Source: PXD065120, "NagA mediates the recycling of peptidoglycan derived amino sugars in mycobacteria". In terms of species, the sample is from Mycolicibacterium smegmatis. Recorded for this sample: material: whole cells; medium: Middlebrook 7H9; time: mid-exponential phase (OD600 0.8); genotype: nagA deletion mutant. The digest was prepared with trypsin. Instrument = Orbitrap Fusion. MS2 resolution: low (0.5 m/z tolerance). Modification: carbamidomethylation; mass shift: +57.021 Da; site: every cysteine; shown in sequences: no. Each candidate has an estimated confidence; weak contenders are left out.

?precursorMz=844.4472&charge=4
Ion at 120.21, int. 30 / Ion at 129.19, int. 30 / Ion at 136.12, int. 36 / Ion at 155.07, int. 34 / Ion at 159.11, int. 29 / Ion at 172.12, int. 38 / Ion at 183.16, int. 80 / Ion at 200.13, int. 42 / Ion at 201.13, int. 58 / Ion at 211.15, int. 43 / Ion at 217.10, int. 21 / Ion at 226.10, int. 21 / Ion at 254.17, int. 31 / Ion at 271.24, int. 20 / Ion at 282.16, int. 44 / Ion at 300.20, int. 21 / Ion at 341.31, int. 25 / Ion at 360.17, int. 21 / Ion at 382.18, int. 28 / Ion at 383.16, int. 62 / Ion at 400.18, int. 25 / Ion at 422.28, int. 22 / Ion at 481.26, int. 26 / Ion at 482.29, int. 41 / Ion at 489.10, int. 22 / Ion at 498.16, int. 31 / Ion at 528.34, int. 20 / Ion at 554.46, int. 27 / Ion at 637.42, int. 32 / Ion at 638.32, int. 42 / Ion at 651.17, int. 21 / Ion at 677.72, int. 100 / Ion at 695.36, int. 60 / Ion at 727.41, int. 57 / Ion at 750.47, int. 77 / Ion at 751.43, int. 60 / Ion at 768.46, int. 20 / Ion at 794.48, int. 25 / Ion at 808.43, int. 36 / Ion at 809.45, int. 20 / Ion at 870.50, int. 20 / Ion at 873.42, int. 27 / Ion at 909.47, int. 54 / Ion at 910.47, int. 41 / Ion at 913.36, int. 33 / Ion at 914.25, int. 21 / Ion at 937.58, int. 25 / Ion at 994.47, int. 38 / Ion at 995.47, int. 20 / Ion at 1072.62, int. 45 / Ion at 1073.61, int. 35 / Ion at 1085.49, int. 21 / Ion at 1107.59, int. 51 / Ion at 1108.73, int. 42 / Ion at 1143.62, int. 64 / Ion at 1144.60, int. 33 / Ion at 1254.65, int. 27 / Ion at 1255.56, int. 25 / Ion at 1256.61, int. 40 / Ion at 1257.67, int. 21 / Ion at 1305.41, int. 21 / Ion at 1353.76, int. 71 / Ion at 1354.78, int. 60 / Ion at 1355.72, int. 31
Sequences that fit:
1) QAAEVVGIPFDKYSQAGLFPIAYTIGTDFKK (99%)
Modifications: none | Precursor mass error: -0.0 ppm | Intensity explained: 40% | Bonds covered: 13 of 30 | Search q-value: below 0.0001 | Source protein: Nitroreductase (MSMEI_1596, I7G631) | Protein positions: 168-198 | Organism: Mycolicibacterium smegmatis | Precursor neutral mass: 3373.760 Da | Order taken from the database: Q1-A2, V5-I8, P9-F19, T27-D28, F29-K31
Peak annotations: 120.21 [imm(F)], 136.12 [imm(Y)], 172.12 [a2], 200.13 [b2], 271.24 [b3], 382.18 [b4-H2O], 383.16 [b4-NH3], 400.18 [b4], 422.28 [y3], 481.26 [b5-H2O], 638.32 [y5], 695.36 [y6], 768.46 [b8], 808.43 [y7], 809.45 [y7 13C], 909.47 [y8], 1072.62 [y9], 1073.61 [y9 13C], 1143.62 [y10], 1144.60 [y10 13C], 1256.61 [y11], 1257.67 [y11 13C], 1353.76 [y12], 1354.78 [y12 13C]